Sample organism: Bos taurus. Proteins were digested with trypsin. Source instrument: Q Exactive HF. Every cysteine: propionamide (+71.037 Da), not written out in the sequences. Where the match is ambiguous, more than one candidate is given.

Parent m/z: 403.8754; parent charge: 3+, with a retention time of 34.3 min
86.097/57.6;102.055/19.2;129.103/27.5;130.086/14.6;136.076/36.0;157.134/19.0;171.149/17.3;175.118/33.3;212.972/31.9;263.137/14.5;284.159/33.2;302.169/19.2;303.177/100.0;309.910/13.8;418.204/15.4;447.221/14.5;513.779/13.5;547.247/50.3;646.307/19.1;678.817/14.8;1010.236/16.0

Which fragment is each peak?
102.055 = immonium E, 136.076 = immonium Y, 175.118 = y1+, 263.137 = internal VY, 284.159 = b3-H2O+, 302.169 = b3+, 303.177 = y2+, 418.204 = y3+, 447.221 = b4-H2O+, 547.247 = y4+, 646.307 = y5+

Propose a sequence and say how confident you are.
1. TTVYVVEDQR [0.99]

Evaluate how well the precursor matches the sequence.
The m/z should be 403.8752 in theory, so the error is +0.5 ppm.